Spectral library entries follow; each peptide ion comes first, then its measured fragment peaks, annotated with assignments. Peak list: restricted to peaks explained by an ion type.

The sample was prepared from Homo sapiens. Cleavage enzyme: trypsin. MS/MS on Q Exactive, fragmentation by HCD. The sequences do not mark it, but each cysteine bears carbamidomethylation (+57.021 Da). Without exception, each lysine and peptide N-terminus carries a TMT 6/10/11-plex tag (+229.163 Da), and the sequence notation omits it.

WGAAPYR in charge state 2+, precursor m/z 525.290
158.093 | 13 <y_1-NH3>
175.119 | 47 <y_1>
230.171 | 100 <cleaved tag>
321.156 | 10 <y_2-NH3>
416.251 | 10 <b_1>
418.209 | 42 <y_3-NH3>
435.235 | 13 <y_3>
473.272 | 10 <b_2>
516.314 | 9 <a_3>
544.309 | 49 <b_3>
587.351 | 13 <a_4>
615.346 | 80 <b_4>
634.331 | 29 <y_6>
Conf.: very likely, 95%

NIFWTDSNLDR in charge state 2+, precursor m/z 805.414
112.087 | 4 <imm R-NH3>
120.081 | 10 <imm F>
158.093 | 9 <y_1-NH3>
159.092 | 13 <imm W>
175.119 | 64 <y_1>
200.139 | 3 <internal-NL-CO>
202.083 | 9 <internal-SN>
228.134 | 3 <internal-NL>
230.171 | 46 <cleaved tag>
273.120 | 8 <y_2-NH3>
290.146 | 3 <y_2>
316.219 | 11 <a_1>
317.110 | 4 <internal-DSN>
344.214 | 55 <b_1>
403.230 | 3 <y_3>
429.303 | 23 <a_2>
457.298 | 35 <b_2>
500.248 | 6 <y_4-NH3>
576.373 | 5 <a_3>
586.297 | 4 <y_5-H2O>
587.278 | 5 <y_5-NH3>
604.306 | 100 <y_5>
604.367 | 34 <b_3>
701.325 | 5 <y_6-H2O>
702.307 | 6 <y_6-NH3>
719.334 | 18 <y_6>
762.452 | 9 <a_4>
790.447 | 13 <b_4>
820.381 | 7 <y_7>
891.495 | 5 <b_5>
1006.458 | 7 <y_8>
1006.522 | 9 <b_6>
1153.528 | 14 <y_9>
1266.614 | 6 <y_10>
Conf.: near certain, 99%